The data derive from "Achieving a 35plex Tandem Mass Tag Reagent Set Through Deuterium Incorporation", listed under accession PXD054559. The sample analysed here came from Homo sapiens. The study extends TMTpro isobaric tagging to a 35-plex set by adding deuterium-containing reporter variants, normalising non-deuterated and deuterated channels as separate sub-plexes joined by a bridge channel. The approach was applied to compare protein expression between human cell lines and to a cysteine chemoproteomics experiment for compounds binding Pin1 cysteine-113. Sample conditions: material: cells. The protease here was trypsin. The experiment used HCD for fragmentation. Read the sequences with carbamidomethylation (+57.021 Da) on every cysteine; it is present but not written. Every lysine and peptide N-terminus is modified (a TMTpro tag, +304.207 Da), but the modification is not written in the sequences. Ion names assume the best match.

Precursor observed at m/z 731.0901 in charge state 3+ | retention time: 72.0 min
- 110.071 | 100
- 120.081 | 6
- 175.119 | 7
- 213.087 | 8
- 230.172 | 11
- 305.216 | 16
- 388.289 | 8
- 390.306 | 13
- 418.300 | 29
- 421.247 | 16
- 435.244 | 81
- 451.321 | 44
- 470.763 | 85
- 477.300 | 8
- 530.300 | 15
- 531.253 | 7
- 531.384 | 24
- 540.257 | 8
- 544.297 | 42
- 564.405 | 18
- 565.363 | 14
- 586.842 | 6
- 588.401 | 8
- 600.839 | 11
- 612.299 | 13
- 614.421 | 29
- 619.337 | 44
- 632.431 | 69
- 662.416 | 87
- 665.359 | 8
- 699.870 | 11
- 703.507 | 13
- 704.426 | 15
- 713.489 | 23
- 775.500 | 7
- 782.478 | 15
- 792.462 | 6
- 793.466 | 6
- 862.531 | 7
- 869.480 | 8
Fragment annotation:
y1	451.321
y2	565.363
y3	662.416
y4	775.500
y5	862.531
b3	619.337
b5	869.480
b5^2+	435.244
b6^2+	470.763
b7^2+	544.297
b8^2+	600.839
b9^2+	665.359
b10-H2O^2+	699.870
a2	477.300
imm(H)	110.071
imm(F)	120.081
tag ion	305.216
Possible sequences:
* EANIHAFIESLPNK	90%
Modified residues: only the fixed ones
Calculated mass: 2190.2294 Da
Explained intensity: 61%
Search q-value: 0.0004
Observed mass: 2190.248 Da
Order taken from the database: E1-N3, I4-H5